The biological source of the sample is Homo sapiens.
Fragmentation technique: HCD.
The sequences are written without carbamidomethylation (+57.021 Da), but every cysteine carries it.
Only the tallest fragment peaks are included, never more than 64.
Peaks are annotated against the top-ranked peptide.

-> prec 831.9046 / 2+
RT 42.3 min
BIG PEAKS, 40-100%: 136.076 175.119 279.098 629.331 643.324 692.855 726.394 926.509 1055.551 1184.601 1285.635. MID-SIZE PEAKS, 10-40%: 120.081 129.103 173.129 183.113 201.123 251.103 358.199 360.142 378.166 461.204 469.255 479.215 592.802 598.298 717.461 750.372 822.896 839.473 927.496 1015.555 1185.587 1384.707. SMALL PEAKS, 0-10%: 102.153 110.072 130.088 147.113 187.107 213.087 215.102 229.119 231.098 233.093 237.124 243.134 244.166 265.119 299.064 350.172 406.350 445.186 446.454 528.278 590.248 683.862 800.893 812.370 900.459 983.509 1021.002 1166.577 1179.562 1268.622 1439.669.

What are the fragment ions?
y1 = 175.119, y3 = 469.255, y4 = 598.298, y5 = 726.394, y6 = 839.473, y7 = 926.509, y8 = 1055.551, y8^2 = 528.278, y9 = 1184.601, y9^2 = 592.802, y10 = 1285.635, y10^2 = 643.324, y11 = 1384.707, y11^2 = 692.855, y12^2 = 750.372, b2 = 279.098, b3 = 378.166, b4 = 479.215, y9-H2O = 1166.577, y10-NH3 = 1268.622, b4-H2O = 461.204, b5-H2O = 590.248, a2 = 251.103, a3 = 350.172, precursor-H2O^2 = 822.896, internal VT-CO = 173.129, internal VT-H2O = 183.113, internal DV-CO = 187.107, internal VT = 201.123, internal TE-H2O = 213.087, internal DV = 215.102, internal TE = 231.098, internal TEE = 360.142, imm(F) = 120.081, imm(Y) = 136.076

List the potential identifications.
YDVTEESIKEFFR, very high

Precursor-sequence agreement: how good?
The computed m/z is 831.9041; the error is therefore +0.6 ppm.

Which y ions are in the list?
y1, y3, y4, y5, y6, y7, y8, y9, y10, y11 and y12.

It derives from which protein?
Eukaryotic translation initiation factor 4B (EIF4B, P23588), residues 105 to 117.

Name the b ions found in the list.
b2, b3 and b4.